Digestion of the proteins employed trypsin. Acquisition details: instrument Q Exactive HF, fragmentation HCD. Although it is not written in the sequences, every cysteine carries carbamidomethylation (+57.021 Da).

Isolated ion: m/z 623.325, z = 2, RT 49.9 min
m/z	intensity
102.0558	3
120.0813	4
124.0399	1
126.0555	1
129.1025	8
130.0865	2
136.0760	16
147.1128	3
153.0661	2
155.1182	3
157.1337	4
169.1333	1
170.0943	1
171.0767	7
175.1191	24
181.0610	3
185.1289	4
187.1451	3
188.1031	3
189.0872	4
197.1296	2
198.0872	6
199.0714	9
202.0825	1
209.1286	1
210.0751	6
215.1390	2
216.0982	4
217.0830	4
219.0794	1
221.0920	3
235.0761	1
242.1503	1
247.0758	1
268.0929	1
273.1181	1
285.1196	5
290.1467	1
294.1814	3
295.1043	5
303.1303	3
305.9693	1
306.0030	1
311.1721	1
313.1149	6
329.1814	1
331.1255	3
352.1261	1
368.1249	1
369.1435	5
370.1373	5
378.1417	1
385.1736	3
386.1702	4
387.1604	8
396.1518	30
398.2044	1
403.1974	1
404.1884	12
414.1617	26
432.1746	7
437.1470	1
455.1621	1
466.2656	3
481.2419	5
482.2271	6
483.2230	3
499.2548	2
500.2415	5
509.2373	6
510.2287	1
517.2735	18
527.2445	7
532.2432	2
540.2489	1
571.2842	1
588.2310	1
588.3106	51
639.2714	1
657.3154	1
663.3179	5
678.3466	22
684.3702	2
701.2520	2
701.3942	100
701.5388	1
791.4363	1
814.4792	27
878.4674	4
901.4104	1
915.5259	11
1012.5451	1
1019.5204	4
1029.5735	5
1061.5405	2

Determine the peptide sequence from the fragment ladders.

The precursor appears at m/z 623.325 with charge 2+; its neutral mass is 1244.635 Da.

For the y series, read from the C-terminus and start from water plus a proton (19.018):
y1 175.1191: +156.1013 = R
y2 290.1467: +115.0276 = D
y3 404.1884: +114.0417 = N
y4 517.2735: +113.0851 = L/I
y5 588.3106: +71.0371 = A
y6 701.3942: +113.0836 = L/I
y7 814.4792: +113.0850 = L/I
y8 915.5259: +101.0467 = T
y9 1029.5735: +114.0476 = N
From the final y ion to the full peptide (MH+): 216.07 = a gap that may be D + T, or E + S (this step gives no order)

b fragments, read from the N-terminus, starting with one proton (1.007):
b2 217.0830: +216.0757 = a gap that may be D + T, or E + S (this step gives no order)
b3 331.1255: +114.0425 = N
b4 432.1746: +101.0491 = T

Putting the steps together: (216.0757 Da)NTLLALNDR. This is not a full sequence. I and L are not distinguished.

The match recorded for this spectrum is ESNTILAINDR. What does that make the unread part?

216.0757 = ES (calculated 216.075)
The peptide's calculated mass is 1244.636 Da.

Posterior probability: 99%
Peak labels: [(175.1191, "y1"), (290.1467, "y2"), (404.1884, "y3"), (517.2735, "y4"), (588.3106, "y5"), (701.3942, "y6"), (814.4792, "y7"), (915.5259, "y8"), (1029.5735, "y9"), (217.0830, "b2"), (331.1255, "b3"), (432.1746, "b4"), (273.1181, "y2-NH3"), (387.1604, "y3-NH3"), (571.2842, "y5-NH3"), (684.3702, "y6-NH3"), (1012.5451, "y9-NH3"), (199.0714, "b2-H2O"), (313.1149, "b3-H2O"), (414.1617, "b4-H2O"), (527.2445, "b5-H2O"), (102.0558, "a1"), (189.0872, "a2"), (303.1303, "a3"), (157.1337, "int. LA-CO"), (185.1289, "int. LA"), (187.1451, "int. TI-CO"), (188.1031, "int. NT-CO"), (197.1296, "int. TI-H2O"), (198.0872, "int. NT-H2O"), (202.0825, "int. SN"), (215.1390, "int. TI"), (216.0982, "int. NT"), (311.1721, "int. NTI-H2O"), (329.1814, "int. NTI")]